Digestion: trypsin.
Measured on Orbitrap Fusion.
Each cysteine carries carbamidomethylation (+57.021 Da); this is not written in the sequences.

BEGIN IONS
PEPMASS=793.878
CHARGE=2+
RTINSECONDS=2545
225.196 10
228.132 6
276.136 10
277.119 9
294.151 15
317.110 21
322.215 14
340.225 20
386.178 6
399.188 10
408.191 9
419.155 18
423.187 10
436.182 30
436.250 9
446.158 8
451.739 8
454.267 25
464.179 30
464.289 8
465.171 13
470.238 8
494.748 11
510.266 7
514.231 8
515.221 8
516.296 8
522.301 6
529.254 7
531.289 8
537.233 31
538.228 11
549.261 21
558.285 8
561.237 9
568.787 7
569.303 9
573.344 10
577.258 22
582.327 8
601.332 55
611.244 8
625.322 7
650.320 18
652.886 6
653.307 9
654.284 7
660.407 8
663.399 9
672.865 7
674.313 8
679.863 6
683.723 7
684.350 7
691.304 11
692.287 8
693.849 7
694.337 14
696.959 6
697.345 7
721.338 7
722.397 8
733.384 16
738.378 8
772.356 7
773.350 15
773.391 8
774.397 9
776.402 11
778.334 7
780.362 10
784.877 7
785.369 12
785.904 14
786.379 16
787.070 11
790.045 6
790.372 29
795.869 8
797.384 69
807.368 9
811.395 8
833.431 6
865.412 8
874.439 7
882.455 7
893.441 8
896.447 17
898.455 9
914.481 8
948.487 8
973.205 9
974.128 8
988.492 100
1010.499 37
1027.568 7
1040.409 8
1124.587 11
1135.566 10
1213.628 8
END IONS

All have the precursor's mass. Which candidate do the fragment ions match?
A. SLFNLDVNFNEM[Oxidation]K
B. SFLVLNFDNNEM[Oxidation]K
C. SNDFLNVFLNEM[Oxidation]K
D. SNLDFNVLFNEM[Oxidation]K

Selected: C, SNDFLNVFLNEM[Oxidation]K.

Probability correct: 99%
Fragment ions: 276.136: y2-18, 277.119: y2-17, 294.151: y2, 317.110: b3, 423.187: y3, 436.182: a4, 446.158: b4-18, 464.179: b4, 537.233: y4, 577.258: b5, 650.320: y5, 691.304: b6, 733.384: y6-64, 772.356: b7-18, 773.350: b7-17, 780.362: y6-17, 784.877: p-18(2+), 785.369: p-17(2+), 790.372: b7, 797.384: y6, 896.447: y7, 1010.499: y8